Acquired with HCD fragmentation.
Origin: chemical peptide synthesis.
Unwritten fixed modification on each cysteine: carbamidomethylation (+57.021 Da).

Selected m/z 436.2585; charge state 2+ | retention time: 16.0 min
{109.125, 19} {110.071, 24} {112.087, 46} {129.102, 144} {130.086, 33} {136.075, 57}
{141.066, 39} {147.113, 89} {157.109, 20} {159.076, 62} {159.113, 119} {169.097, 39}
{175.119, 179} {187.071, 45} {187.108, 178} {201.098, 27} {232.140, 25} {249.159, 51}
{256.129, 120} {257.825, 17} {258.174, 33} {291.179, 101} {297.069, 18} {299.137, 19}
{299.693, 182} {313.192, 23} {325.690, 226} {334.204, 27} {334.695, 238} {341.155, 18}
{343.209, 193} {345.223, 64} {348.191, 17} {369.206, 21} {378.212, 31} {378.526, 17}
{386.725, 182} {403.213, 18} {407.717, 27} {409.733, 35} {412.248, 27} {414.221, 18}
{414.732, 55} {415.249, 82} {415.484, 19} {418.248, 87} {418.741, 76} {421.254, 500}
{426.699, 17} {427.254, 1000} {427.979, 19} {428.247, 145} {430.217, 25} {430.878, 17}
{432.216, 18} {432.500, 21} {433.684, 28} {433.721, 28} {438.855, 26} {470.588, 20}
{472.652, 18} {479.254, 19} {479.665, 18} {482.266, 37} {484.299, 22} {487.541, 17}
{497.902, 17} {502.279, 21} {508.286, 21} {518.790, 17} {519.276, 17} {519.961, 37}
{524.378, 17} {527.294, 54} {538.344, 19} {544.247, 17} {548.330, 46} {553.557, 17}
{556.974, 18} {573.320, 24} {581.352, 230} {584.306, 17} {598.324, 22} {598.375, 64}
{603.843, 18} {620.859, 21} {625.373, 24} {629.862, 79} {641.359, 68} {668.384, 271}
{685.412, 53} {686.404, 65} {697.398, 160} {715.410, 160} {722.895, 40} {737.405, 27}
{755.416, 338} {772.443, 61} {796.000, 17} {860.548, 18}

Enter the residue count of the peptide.
8 residues long.

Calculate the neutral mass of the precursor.
870.502 Da, calculated as (m/z − 1.00728) × 2.

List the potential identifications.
{"VSSPRLGR": 0.98}

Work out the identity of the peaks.
112.087 = immonium R-NH3; 157.109 = y1-H2O; 159.113 = a2; 169.097 = b2-H2O; 175.119 = y1; 187.108 = b2; 232.140 = y2; 256.129 = b3-H2O; 291.179 = y5-NH3++; 299.693 = y5++; 334.204 = y6-H2O++; 334.695 = y6-NH3++; 343.209 = y6++; 345.223 = y3; 378.212 = y7-NH3++; 386.725 = y7++; 427.254 = precursor-H2O++; 484.299 = y4-NH3; 527.294 = b5; 581.352 = y5-NH3; 598.375 = y5; 668.384 = y6-NH3; 685.412 = y6; 697.398 = b7; 755.416 = y7-NH3; 772.443 = y7

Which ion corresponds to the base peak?
mz=427.254; ion=precursor-H2O++; description=the whole peptide after loss of water

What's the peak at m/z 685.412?
m/z 685.412 is identified as y6, representing the last 6 residues (SPRLGR), charge 1+.

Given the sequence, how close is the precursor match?
Using the theoretical m/z of 436.2591, one obtains an error of -1.3 ppm.